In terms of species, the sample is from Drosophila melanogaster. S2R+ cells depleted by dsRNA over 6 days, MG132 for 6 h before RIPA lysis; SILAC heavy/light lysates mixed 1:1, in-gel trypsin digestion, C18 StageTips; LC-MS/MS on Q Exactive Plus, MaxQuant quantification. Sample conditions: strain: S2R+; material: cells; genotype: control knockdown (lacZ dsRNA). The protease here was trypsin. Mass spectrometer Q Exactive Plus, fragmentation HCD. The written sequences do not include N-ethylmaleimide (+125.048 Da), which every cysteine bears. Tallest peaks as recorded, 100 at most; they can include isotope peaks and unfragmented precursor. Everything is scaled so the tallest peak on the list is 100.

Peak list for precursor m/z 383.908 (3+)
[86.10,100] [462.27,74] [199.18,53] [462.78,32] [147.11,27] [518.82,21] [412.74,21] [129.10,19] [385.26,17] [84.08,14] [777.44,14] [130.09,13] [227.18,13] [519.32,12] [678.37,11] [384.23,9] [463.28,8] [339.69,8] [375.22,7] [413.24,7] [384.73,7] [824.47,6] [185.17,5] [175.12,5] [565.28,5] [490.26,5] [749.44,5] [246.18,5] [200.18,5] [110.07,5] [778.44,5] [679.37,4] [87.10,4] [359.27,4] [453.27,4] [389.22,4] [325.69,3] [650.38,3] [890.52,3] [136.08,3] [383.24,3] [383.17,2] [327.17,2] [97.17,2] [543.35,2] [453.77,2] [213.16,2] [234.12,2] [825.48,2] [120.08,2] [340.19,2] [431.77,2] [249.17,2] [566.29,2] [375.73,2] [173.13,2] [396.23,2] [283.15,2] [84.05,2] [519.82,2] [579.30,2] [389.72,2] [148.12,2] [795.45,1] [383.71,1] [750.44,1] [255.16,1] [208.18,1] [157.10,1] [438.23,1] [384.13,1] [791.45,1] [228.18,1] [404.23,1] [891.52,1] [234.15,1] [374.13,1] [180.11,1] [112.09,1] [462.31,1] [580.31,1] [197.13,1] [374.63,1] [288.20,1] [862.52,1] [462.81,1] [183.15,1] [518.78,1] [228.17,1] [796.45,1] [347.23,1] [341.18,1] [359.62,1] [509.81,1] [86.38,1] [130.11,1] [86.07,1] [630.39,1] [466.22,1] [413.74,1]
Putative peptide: LIVGHRDLVK 99%
Mods: none
Calculated monoisotopic mass: 1148.7030 Da
Bond coverage: 7 of 9
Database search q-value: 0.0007
Source protein: E1 ubiquitin-activating enzyme (Uba1, Q8T0L3)
Protein positions: 1051-1060
Organism: Drosophila melanogaster
Order taken from the database: G4-H5, R6-D7
Peaks accounted for: imm. K-NH3 at 84.08, imm. L/I at 86.10, imm. L/I 13C at 87.10, imm. H at 110.07, imm. R-NH3 at 112.09, y1-H2O at 129.10, y1-NH3 at 130.09, y1-H2O 13C at 130.11, y1 at 147.11, y1 13C at 148.12, int. VG at 157.10, int. IV-CO at 185.17, a2 at 199.18, a2 13C at 200.18, int. IV at 213.16, b2 at 227.18, y2-H2O at 228.17, b2 13C at 228.18, y2 at 246.18, y3 at 359.27, y6-H2O 2+ at 375.22, y6-H2O 2+ 13C at 375.73, b7 2+ at 396.23, y7-NH3 2+ at 404.23, y7 2+ at 412.74, y7 2+ 13C at 413.24, y7 2+ 13C2 at 413.74, y8-H2O 2+ at 453.27, y8-NH3 2+ at 453.77, y8 2+ at 462.27, y8 2+ 13C at 462.78, y8 2+ 13C2 at 463.28, int. GHRD at 466.22, y9-H2O 2+ at 509.81, y9 2+ at 518.82, y9 2+ 13C at 519.32, y9 2+ 13C2 at 519.82, y5 at 630.39, y6-H2O at 749.44, y6-H2O 13C at 750.44, b7 at 791.45, y7 at 824.47, y7 13C at 825.48